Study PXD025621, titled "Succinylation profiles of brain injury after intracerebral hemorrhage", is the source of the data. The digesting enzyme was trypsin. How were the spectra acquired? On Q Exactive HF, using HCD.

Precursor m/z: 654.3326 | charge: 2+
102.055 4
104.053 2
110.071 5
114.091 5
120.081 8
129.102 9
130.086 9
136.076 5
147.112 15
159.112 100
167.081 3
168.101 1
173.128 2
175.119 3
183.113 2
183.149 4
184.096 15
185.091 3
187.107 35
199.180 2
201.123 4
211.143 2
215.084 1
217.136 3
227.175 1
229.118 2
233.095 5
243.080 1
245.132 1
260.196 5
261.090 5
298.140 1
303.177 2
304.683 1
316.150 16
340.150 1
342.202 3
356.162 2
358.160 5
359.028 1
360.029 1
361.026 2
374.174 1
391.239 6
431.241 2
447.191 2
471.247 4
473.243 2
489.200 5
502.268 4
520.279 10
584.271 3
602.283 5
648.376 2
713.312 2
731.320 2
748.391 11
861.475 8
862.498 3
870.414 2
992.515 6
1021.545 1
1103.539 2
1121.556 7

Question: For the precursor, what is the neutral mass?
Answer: By the relation M = (m/z − 1.00728) × 2, M is 1306.651 Da.

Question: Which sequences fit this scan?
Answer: SVEMLK[Succinyl]EMIK - confident, 99%

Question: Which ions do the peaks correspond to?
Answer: 147.11 -> y1 +K, 260.20 -> y2 +I, 391.24 -> y3 +M, 520.28 -> y4 +E, 748.39 -> y5 +K[Succinyl], 861.48 -> y6 +L, 431.24 -> y6++, 992.52 -> y7 +M, 1121.56 -> y8 +E, 187.11 -> b2 +SV, 316.15 -> b3 +E, 447.19 -> b4 +M, 129.10 -> y1-H2O, 130.09 -> y1-NH3, 502.27 -> y4-H2O, 1103.54 -> y8-H2O, 298.14 -> b3-H2O, 159.11 -> a2, 201.12 -> internal VE-CO, 217.14 -> internal ML-CO, 229.12 -> internal VE, 233.10 -> internal EM-CO, 243.08 -> internal EM-H2O, 245.13 -> internal ML, 261.09 -> internal EM, 340.15 -> internal K[Succinyl]E-H2O, 342.20 -> internal LK[Succinyl], 356.16 -> internal EML-H2O, 358.16 -> internal K[Succinyl]E, 374.17 -> internal EML, 471.25 -> internal LK[Succinyl]E, 473.24 -> internal MLK[Succinyl], 489.20 -> internal K[Succinyl]EM, 602.28 -> internal EMLK[Succinyl], 102.06 -> immonium E, 104.05 -> immonium M

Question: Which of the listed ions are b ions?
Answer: b2, b3 and b4.

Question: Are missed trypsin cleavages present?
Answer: It has none.

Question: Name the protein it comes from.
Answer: Pyruvate kinase PKM (Pkm, P52480), residues 57 to 66.

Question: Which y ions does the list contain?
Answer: y1, y2, y3, y4, y5, y6, y7 and y8.